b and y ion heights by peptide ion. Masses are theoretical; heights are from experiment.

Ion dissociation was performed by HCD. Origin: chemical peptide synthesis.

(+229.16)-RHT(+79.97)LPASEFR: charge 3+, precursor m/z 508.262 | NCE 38
Masse 175.119 Int. 30 = y1;
Masse 193.639 Int. 6 = b1(2+);
Masse 262.169 Int. 12 = b2(2+);
Masse 322.187 Int. 86 = y2;
Masse 352.676 Int. 7 = b3(2+);
Masse 353.680 Int. 26 = y6(2+);
Masse 386.271 Int. 19 = b1;
Masse 451.230 Int. 2 = y3;
Masse 493.263 Int. 3 = b6(2+);
Masse 523.330 Int. 4 = b2;
Masse 538.262 Int. 9 = y4;
Masse 601.300 Int. 2 = b8(2+);
Masse 609.299 Int. 21 = y5;
Masse 706.352 Int. 100 = y6;
Masse 819.436 Int. 17 = y7

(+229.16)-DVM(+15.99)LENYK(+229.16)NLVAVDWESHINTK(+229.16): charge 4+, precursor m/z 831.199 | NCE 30
Masse 376.276 Int. 40 = y1;
Masse 421.258 Int. 40 = y5(2+);
Masse 464.774 Int. 40 = y6(2+);
Masse 591.366 Int. 100 = y3;
Masse 622.335 Int. 40 = y8(2+);
Masse 704.450 Int. 60 = y4;
Masse 873.449 Int. 20 = b18(3+);
Masse 897.497 Int. 40 = b11(2+);
Masse 911.165 Int. 20 = y19(3+);
Masse 928.541 Int. 20 = y6;
Masse 1040.063 Int. 60 = b14(2+);
Masse 1197.624 Int. 40 = b16(2+);
Masse 1241.140 Int. 20 = b17(2+)

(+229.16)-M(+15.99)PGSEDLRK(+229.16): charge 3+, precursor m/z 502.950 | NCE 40
Masse 266.692 Int. 2 = y2(2+);
Masse 323.234 Int. 100 = y3(2+);
Masse 376.276 Int. 17 = y1;
Masse 377.206 Int. 6 = b1;
Masse 380.748 Int. 4 = y4(2+);
Masse 445.269 Int. 1 = y5(2+);
Masse 488.785 Int. 1 = y6(2+);
Masse 517.296 Int. 1 = y7(2+);
Masse 565.822 Int. 24 = y8(2+);
Masse 862.381 Int. 2 = b6;
Masse 1130.637 Int. 3 = y8

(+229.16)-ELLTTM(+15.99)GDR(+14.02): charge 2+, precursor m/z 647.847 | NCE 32
Masse 189.135 Int. 100 = y1;
Masse 304.162 Int. 2 = y2;
Masse 359.213 Int. 48 = b1;
Masse 361.183 Int. 8 = y3;
Masse 472.297 Int. 31 = b2;
Masse 508.218 Int. 2 = y4;
Masse 585.381 Int. 34 = b3;
Masse 609.266 Int. 2 = y5;
Masse 686.429 Int. 18 = b4;
Masse 710.314 Int. 6 = y6;
Masse 787.476 Int. 11 = b5;
Masse 823.398 Int. 5 = y7;
Masse 934.512 Int. 3 = b6;
Masse 936.482 Int. 6 = y8;
Masse 1106.560 Int. 10 = b8

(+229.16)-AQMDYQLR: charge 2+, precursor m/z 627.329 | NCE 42
Masse 175.119 Int. 58 = y1;
Masse 288.203 Int. 12 = y2;
Masse 301.207 Int. 25 = b1;
Masse 416.262 Int. 3 = y3;
Masse 429.266 Int. 40 = b2;
Masse 560.306 Int. 18 = b3;
Masse 579.325 Int. 75 = y4;
Masse 675.333 Int. 100 = b4;
Masse 694.352 Int. 5 = y5;
Masse 825.392 Int. 8 = y6;
Masse 838.397 Int. 15 = b5;
Masse 953.451 Int. 6 = y7;
Masse 966.455 Int. 8 = b6